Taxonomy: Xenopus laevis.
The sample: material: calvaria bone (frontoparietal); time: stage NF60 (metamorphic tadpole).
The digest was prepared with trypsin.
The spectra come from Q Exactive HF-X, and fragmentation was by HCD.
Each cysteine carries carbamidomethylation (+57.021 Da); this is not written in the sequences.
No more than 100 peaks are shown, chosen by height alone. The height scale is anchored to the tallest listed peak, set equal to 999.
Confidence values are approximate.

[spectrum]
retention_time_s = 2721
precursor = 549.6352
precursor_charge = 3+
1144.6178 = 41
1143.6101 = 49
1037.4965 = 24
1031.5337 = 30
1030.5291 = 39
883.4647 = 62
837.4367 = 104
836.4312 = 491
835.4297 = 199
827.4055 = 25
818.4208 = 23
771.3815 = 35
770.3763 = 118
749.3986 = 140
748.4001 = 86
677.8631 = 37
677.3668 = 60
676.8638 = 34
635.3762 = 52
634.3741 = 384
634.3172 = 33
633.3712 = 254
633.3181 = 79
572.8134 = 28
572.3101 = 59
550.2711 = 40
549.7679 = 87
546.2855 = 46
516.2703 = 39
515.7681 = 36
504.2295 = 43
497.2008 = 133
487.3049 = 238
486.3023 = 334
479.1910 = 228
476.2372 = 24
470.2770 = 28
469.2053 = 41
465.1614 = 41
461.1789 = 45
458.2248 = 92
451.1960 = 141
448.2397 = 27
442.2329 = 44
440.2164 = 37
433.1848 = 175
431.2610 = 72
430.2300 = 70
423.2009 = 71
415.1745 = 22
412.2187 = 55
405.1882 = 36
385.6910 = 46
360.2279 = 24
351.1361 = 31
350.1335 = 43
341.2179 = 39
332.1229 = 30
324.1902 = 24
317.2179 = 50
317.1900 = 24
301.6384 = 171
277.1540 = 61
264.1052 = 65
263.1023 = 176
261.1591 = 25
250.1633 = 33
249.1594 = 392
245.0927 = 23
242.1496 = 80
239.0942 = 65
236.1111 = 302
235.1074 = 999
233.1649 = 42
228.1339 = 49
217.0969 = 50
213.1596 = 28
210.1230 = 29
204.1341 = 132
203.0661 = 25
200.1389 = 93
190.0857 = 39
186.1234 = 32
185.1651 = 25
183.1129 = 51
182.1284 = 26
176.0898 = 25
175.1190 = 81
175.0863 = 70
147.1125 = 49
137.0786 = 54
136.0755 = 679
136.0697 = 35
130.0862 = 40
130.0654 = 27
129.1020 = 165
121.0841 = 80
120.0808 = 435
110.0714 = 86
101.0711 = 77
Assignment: YLQVLFLHSN(deam)NIGK
Confidence: high
Alternatives: YLQVLFLHSNN(deam)IGK (very low)
PTMs: deamidation on N10
Precursor error: +0.6 ppm
Intensity explained: 34%
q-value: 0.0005
Neutral mass: 1645.884 Da
Explained peaks (first sequence):
| m/z | ion |
|---|---|
| 136.0755 | immonium Y |
| 120.0808 | immonium F |
| 249.1594 | a2 |
| 129.1020 | y1-18 |
| 204.1341 | y2 |
| 770.3763 | y7 |
| 110.0714 | immonium H |
| 121.0841 | immonium F isotope |
| 633.3181 | y6 |
| 101.0711 | immonium Q |
| 431.2610 | y4 |
| 883.4647 | y8 |
| 277.1540 | b2 |
| 677.3668 | y12-17^2+ |
| 572.3101 | y10^2+ |
| 137.0786 | immonium Y isotope |
| 317.2179 | y3 |
| 147.1125 | y1 |
| 1143.6101 | y10 |
| 385.6910 | y7^2+ |
| 546.2855 | y5 |
| 442.2329 | y8^2+ |
| 1144.6178 | y10 isotope |
| 130.0862 | y1-17 |
| 341.2179 | int(LQV) |
| 516.2703 | y9^2+ isotope |
| 1030.5291 | y9 |
| 677.8631 | y12-17^2+ isotope |
| 515.7681 | y9^2+ |
| 771.3815 | y7 isotope |
| 676.8638 | y12-18^2+ |
| 250.1633 | a2 isotope |
| 634.3172 | y6 isotope |
| 186.1234 | y2-18 |
| 1031.5337 | y9 isotope |
| 572.8134 | y10^2+ isotope |
| 360.2279 | int(VLF) |